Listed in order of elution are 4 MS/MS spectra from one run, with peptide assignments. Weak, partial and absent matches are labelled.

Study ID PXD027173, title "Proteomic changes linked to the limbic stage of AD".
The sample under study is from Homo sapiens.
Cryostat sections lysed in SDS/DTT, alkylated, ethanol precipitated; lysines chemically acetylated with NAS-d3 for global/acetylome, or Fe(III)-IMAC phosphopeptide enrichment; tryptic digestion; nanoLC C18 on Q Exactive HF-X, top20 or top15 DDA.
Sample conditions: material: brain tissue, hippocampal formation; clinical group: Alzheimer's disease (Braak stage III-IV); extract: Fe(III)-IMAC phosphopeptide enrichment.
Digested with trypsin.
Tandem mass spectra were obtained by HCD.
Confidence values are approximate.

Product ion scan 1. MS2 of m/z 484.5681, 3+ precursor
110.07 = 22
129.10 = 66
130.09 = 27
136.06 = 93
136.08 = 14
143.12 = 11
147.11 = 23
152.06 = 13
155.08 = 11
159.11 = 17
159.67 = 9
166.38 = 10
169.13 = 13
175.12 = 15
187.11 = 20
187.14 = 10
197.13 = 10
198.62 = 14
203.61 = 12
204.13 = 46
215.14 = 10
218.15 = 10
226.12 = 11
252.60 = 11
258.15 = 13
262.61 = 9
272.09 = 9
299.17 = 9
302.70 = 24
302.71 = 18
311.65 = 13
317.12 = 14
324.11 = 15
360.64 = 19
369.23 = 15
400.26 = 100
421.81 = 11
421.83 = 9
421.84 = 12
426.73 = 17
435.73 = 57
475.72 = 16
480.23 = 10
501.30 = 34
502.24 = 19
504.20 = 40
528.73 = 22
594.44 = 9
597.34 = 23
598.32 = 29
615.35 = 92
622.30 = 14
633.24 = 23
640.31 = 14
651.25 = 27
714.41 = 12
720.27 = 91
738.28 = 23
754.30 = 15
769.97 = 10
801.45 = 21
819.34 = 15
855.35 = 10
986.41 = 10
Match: RS(ph)PTESVNTPVGK 99%
Labelled peaks:
110.07 = 22 [unknown]
129.10 = 66 [y(1)-H2O]
130.09 = 27 [y(1)-NH3]
136.06 = 93 [unknown]
136.08 = 14 [unknown]
143.12 = 11 [unknown]
147.11 = 23 [y(1)]
152.06 = 13 [unknown]
155.08 = 11 [unknown]
159.11 = 17 [unknown]
159.67 = 9 [unknown]
166.38 = 10 [unknown]
169.13 = 13 [int. PV-CO]
175.12 = 15 [unknown]
187.11 = 20 [y(2)-NH3]
187.14 = 10 [unknown]
197.13 = 10 [int. PV]
198.62 = 14 [unknown]
203.61 = 12 [unknown]
204.13 = 46 [y(2)]
215.14 = 10 [unknown]
218.15 = 10 [unknown]
226.12 = 11 [unknown]
252.60 = 11 [b(4)-H2O++]
258.15 = 13 [unknown]
262.61 = 9 [unknown]
272.09 = 9 [unknown]
299.17 = 9 [y(6)-H2O++]
302.70 = 24 [unknown]
302.71 = 18 [unknown]
311.65 = 13 [unknown]
317.12 = 14 [b(5)-H2O++]
324.11 = 15 [b(2)]
360.64 = 19 [b(6)-H2O++]
369.23 = 15 [unknown]
400.26 = 100 [y(4)]
421.81 = 11 [unknown]
421.83 = 9 [unknown]
421.84 = 12 [unknown]
426.73 = 17 [unknown]
435.73 = 57 [unknown]
475.72 = 16 [unknown]
480.23 = 10 [unknown]
501.30 = 34 [y(5)]
502.24 = 19 [unknown]
504.20 = 40 [b(4)-H2O]
528.73 = 22 [unknown]
594.44 = 9 [unknown]
597.34 = 23 [y(6)-H2O]
598.32 = 29 [y(6)-NH3]
615.35 = 92 [y(6)]
622.30 = 14 [unknown]
633.24 = 23 [b(5)-H2O]
640.31 = 14 [b(6)-H3PO4]
651.25 = 27 [b(5)]
714.41 = 12 [y(7)]
720.27 = 91 [b(6)-H2O]
738.28 = 23 [b(6)]
754.30 = 15 [unknown]
769.97 = 10 [unknown]
801.45 = 21 [y(8)]
819.34 = 15 [b(7)-H2O]
855.35 = 10 [unknown]
986.41 = 10 [unknown]

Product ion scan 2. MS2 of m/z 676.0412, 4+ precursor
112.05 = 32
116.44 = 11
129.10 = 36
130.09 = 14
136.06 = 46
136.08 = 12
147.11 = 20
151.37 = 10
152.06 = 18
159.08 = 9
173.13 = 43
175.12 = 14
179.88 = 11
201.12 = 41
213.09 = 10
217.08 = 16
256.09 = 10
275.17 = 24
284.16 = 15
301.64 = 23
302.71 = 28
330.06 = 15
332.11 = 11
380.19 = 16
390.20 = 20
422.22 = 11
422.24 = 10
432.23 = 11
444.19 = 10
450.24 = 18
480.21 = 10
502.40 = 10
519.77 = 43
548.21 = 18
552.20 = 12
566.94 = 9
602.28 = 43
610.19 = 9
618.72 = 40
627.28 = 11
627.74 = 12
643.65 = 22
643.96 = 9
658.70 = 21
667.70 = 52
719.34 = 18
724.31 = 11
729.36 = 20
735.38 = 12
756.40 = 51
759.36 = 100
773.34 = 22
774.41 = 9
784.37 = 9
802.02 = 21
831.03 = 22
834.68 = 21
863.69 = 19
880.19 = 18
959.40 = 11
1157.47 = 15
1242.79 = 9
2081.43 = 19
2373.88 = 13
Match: LSTDDLKTEEEGKT(ph)DGEGNPDDGAK 35%; alternatively LSTDDLKT(ph)EEEGKTDGEGNPDDGAK 35%; alternatively LST(ph)DDLKTEEEGKTDGEGNPDDGAK 15%
The fragments leave the site open.
Labelled peaks for the first candidate:
112.05 = 32 [unknown]
116.44 = 11 [unknown]
129.10 = 36 [y(1)-H2O]
130.09 = 14 [y(1)-NH3]
136.06 = 46 [unknown]
136.08 = 12 [unknown]
147.11 = 20 [y(1)]
151.37 = 10 [unknown]
152.06 = 18 [unknown]
159.08 = 9 [unknown]
173.13 = 43 [a(2)]
175.12 = 14 [unknown]
179.88 = 11 [unknown]
201.12 = 41 [b(2)]
213.09 = 10 [unknown]
217.08 = 16 [unknown]
256.09 = 10 [unknown]
275.17 = 24 [y(3)]
284.16 = 15 [b(3)-H2O]
301.64 = 23 [y(6)++]
302.71 = 28 [unknown]
330.06 = 15 [unknown]
332.11 = 11 [int. TDD]
380.19 = 16 [unknown]
390.20 = 20 [y(4)]
422.22 = 11 [unknown]
422.24 = 10 [unknown]
432.23 = 11 [unknown]
444.19 = 10 [unknown]
450.24 = 18 [unknown]
480.21 = 10 [y(10)++]
502.40 = 10 [unknown]
519.77 = 43 [unknown]
548.21 = 18 [unknown]
552.20 = 12 [unknown]
566.94 = 9 [unknown]
602.28 = 43 [y(6)]
610.19 = 9 [unknown]
618.72 = 40 [unknown]
627.28 = 11 [unknown]
627.74 = 12 [unknown]
643.65 = 22 [unknown]
643.96 = 9 [unknown]
658.70 = 21 [unknown]
667.70 = 52 [unknown]
719.34 = 18 [unknown]
724.31 = 11 [unknown]
729.36 = 20 [unknown]
735.38 = 12 [unknown]
756.40 = 51 [unknown]
759.36 = 100 [unknown]
773.34 = 22 [y(8)]
774.41 = 9 [unknown]
784.37 = 9 [unknown]
802.02 = 21 [unknown]
831.03 = 22 [unknown]
834.68 = 21 [unknown]
863.69 = 19 [unknown]
880.19 = 18 [unknown]
959.40 = 11 [y(10)]
1157.47 = 15 [y(12)-H3PO4]
1242.79 = 9 [unknown]
2081.43 = 19 [unknown]
2373.88 = 13 [unknown]

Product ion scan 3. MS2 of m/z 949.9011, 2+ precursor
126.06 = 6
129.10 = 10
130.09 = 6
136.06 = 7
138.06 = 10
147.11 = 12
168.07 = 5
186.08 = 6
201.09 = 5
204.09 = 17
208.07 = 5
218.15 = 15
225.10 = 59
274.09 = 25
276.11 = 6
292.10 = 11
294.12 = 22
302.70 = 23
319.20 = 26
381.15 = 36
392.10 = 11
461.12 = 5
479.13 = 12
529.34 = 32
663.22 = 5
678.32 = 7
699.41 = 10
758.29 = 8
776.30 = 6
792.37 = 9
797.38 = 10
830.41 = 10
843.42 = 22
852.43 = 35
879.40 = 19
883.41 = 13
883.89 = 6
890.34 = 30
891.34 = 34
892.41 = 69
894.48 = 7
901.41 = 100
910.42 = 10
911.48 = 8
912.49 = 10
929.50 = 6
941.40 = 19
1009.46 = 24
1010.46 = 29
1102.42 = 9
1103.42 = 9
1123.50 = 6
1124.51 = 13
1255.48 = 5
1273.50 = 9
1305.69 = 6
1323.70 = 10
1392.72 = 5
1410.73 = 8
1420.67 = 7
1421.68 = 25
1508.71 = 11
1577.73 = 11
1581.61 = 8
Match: SHS(ph)SPSLNPDTS(ph)PITAK 70%; alternatively SHSS(ph)PSLNPDTS(ph)PITAK 15%; alternatively SHS(ph)SPSLNPDT(ph)SPITAK 10%
The fragments leave the site open.
Labelled peaks for the first candidate:
126.06 = 6 [unknown]
129.10 = 10 [y(1)-H2O]
130.09 = 6 [y(1)-NH3]
136.06 = 7 [unknown]
138.06 = 10 [unknown]
147.11 = 12 [y(1)]
168.07 = 5 [unknown]
186.08 = 6 [unknown]
201.09 = 5 [unknown]
204.09 = 17 [unknown]
208.07 = 5 [unknown]
218.15 = 15 [y(2)]
225.10 = 59 [b(2)]
274.09 = 25 [unknown]
276.11 = 6 [unknown]
292.10 = 11 [unknown]
294.12 = 22 [b(3)-H3PO4]
302.70 = 23 [unknown]
319.20 = 26 [y(3)]
381.15 = 36 [b(4)-H3PO4]
392.10 = 11 [b(3)]
461.12 = 5 [b(4)-H2O]
479.13 = 12 [b(4)]
529.34 = 32 [y(5)]
663.22 = 5 [b(6)]
678.32 = 7 [b(7)-H3PO4]
699.41 = 10 [y(7)-H3PO4]
758.29 = 8 [b(7)-H2O]
776.30 = 6 [b(7)]
792.37 = 9 [b(8)-H3PO4]
797.38 = 10 [y(7)]
830.41 = 10 [unknown]
843.42 = 22 [unknown]
852.43 = 35 [unknown]
879.40 = 19 [unknown]
883.41 = 13 [unknown]
883.89 = 6 [unknown]
890.34 = 30 [b(8)]
891.34 = 34 [b(8) isotope]
892.41 = 69 [unknown]
894.48 = 7 [unknown]
901.41 = 100 [unknown]
910.42 = 10 [unknown]
911.48 = 8 [y(9)-H3PO4]
912.49 = 10 [unknown]
929.50 = 6 [unknown]
941.40 = 19 [p-NH3++]
1009.46 = 24 [y(9)]
1010.46 = 29 [y(9) isotope]
1102.42 = 9 [b(10)]
1103.42 = 9 [b(10) isotope]
1123.50 = 6 [y(10)]
1124.51 = 13 [unknown]
1255.48 = 5 [unknown]
1273.50 = 9 [unknown]
1305.69 = 6 [unknown]
1323.70 = 10 [unknown]
1392.72 = 5 [unknown]
1410.73 = 8 [unknown]
1420.67 = 7 [y(13)]
1421.68 = 25 [unknown]
1508.71 = 11 [unknown]
1577.73 = 11 [unknown]
1581.61 = 8 [unknown]

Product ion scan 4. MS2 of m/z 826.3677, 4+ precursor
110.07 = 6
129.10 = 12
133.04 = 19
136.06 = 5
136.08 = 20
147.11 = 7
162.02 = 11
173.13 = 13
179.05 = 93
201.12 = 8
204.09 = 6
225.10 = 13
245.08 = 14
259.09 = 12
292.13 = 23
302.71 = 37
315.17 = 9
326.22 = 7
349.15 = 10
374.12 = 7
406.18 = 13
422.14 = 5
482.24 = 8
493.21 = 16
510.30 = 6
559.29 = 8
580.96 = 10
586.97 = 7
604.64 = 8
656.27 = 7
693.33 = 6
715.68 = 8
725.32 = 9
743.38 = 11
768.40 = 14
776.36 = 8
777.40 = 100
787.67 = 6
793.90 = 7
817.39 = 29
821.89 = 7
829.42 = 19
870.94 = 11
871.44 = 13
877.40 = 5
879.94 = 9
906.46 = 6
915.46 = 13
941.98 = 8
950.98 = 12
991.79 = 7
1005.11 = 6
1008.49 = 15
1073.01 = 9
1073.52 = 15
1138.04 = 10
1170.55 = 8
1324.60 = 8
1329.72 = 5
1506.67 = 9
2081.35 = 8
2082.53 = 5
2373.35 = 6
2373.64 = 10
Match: KKS(ph)PATPQAKPDGVTATAADEEEDEYSGGLC(cam) 85%; alternatively KKSPAT(ph)PQAKPDGVTATAADEEEDEYSGGLC(cam) 15%
The fragments leave the site open.
Labelled peaks for the first candidate:
110.07 = 6 [unknown]
129.10 = 12 [b(2)++]
133.04 = 19 [Imm-C(cam)]
136.06 = 5 [unknown]
136.08 = 20 [Imm-Y]
147.11 = 7 [unknown]
162.02 = 11 [unknown]
173.13 = 13 [int. VT-CO]
179.05 = 93 [y(1)]
201.12 = 8 [int. VT]
204.09 = 6 [b(3)-NH3++]
225.10 = 13 [unknown]
245.08 = 14 [int. DE]
259.09 = 12 [int. EE]
292.13 = 23 [y(2)]
302.71 = 37 [unknown]
315.17 = 9 [int. ATAA]
326.22 = 7 [b(3)-H3PO4]
349.15 = 10 [y(3)]
374.12 = 7 [int. DEE]
406.18 = 13 [y(4)]
422.14 = 5 [unknown]
482.24 = 8 [unknown]
493.21 = 16 [y(5)]
510.30 = 6 [unknown]
559.29 = 8 [b(10)++]
580.96 = 10 [unknown]
586.97 = 7 [b(17)+++]
604.64 = 8 [unknown]
656.27 = 7 [y(6)]
693.33 = 6 [b(6)]
715.68 = 8 [b(21)+++]
725.32 = 9 [unknown]
743.38 = 11 [b(14)++]
768.40 = 14 [unknown]
776.36 = 8 [unknown]
777.40 = 100 [unknown]
787.67 = 6 [unknown]
793.90 = 7 [b(15)++]
817.39 = 29 [unknown]
821.89 = 7 [unknown]
829.42 = 19 [b(16)++]
870.94 = 11 [b(17)-H2O++]
871.44 = 13 [b(17)-H2O++ isotope]
877.40 = 5 [unknown]
879.94 = 9 [b(17)++]
906.46 = 6 [b(18)-H2O++]
915.46 = 13 [b(18)++]
941.98 = 8 [b(19)-H2O++]
950.98 = 12 [b(19)++]
991.79 = 7 [unknown]
1005.11 = 6 [unknown]
1008.49 = 15 [b(20)++]
1073.01 = 9 [b(21)++]
1073.52 = 15 [b(21)++ isotope]
1138.04 = 10 [unknown]
1170.55 = 8 [unknown]
1324.60 = 8 [unknown]
1329.72 = 5 [unknown]
1506.67 = 9 [unknown]
2081.35 = 8 [unknown]
2082.53 = 5 [unknown]
2373.35 = 6 [unknown]
2373.64 = 10 [unknown]